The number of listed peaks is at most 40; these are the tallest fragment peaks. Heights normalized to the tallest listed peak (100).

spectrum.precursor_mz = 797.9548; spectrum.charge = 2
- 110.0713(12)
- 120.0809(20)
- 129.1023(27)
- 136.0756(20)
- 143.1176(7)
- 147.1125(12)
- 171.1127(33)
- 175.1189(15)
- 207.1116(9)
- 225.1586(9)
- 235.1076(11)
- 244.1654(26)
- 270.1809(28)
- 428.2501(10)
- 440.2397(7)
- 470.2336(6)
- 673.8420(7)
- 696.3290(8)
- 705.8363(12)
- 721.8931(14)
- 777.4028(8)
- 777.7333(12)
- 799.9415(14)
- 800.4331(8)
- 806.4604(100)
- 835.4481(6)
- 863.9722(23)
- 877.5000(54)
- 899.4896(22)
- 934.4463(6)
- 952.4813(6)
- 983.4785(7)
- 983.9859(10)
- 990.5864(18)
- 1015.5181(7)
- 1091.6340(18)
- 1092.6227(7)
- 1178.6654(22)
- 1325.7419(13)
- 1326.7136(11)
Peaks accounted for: H immonium = 110.0713 | F immonium = 120.0809 | a2 = 143.1176 | b2 = 171.1127 | y1 = 175.1189 | int FS-CO = 207.1116 | int FS = 235.1076 | b3 = 270.1809 | y4 = 440.2397 | y8 = 806.4604 | y9 = 877.5000 | y10 = 990.5864 | y11 = 1091.6340 | y12 = 1178.6654 | y13 = 1325.7419
First choice: VAVFSTLAPGVLHGAR (very strong, 99%)
Modifications: none
Elemental formula: C73H119N21O19
Theoretical neutral mass: 1593.8991 Da
Intensity explained: 55%
Backbone bonds with an ion: 9 of 15
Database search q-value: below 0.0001
From protein: Integrator complex assembly factor WDR73 (WDR73, Q6P4I2)
Location: 139-154
Organism: Homo sapiens
Stretches of unproven order: V1-A2, P9-L12, H13-A15

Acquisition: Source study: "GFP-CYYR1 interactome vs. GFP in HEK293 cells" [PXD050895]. Sample: Homo sapiens. The sample: strain: HEK293; material: cell lysate; extract: GFP-Trap affinity pull-down. The protease here was trypsin. Fragmentation was carried out by HCD, with Q Exactive HF-X as the instrument.